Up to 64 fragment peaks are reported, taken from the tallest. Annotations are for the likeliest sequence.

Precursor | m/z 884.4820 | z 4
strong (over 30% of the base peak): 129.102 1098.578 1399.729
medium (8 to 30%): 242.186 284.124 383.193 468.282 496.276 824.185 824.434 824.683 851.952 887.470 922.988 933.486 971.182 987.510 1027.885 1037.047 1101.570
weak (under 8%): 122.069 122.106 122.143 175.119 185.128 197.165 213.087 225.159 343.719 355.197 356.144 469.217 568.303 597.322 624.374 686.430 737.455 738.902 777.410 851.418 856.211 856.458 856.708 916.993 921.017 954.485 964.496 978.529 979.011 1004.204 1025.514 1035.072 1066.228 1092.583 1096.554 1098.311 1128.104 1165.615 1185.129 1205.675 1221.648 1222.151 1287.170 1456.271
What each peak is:
y(1) +R	175.119
y(5)	686.430
y(5)²⁺	343.719
y(13)²⁺	738.902
y(15)²⁺ +PE	851.952
y(15)³⁺	568.303
y(16)²⁺ +A	887.470
y(17)²⁺ +A	922.988
y(18)²⁺ +E	987.510
y(19)²⁺ +V	1037.047
y(20)²⁺ +E	1101.570
y(21)²⁺ +K	1165.615
y(21)³⁺	777.410
y(22)²⁺ +L	1222.151
y(25)²⁺ +PEE	1399.729
y(25)³⁺	933.486
y(26)²⁺ +L	1456.271
y(26)³⁺	971.182
y(27)³⁺ +V	1004.204
y(28)³⁺ +A	1027.885
y(29)³⁺ +D	1066.228
y(30)³⁺ +P	1098.578
y(30)⁴⁺	824.185
y(31)⁴⁺ +K	856.211
b(2) +LK	242.186
b(6)	624.374
b(7) +L	737.455
b(10) +PEE	1092.583
b(11) +L	1205.675
b(17)²⁺	916.993
b(2)-NH3	225.159
int. AL	185.128
int. PD	213.087
int. PDA	284.124
int. PEE	356.144
int. PDAV	383.193
int. PDAVL	496.276
int. PEELK	597.322
y(30)⁴⁺ M+1	824.434
y(30)⁴⁺ M+2	824.683
y(31)⁴⁺ M+1	856.458
y(31)⁴⁺ M+2	856.708
Matches:
1. LKPDAVLPEELKEVEAAPEAMAAALFDLLRER, 99%
Modified residues: none
Theoretical neutral mass: 3533.8804 Da
Precursor error: +5.2 ppm
Share of listed intensity explained: 72%
Cleavages seen: 18 of 31
Protein's organism: Akkermansia muciniphila
Precursor neutral mass: 3533.899 Da
Residues the ladder does not order: P8-E10, P18-E19, A20-D27, L28-E31

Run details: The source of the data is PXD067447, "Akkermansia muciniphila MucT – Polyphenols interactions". Species: Akkermansia muciniphila ATCC BAA-835. Conditions of this sample: strain: MucT (ATCC BAA-835); material: cells; medium: basal medium; treatment: vehicle control; time: 21 h. Digestion was done with trypsin. MS2 spectra: HCD, acquired on Orbitrap Exploris 480.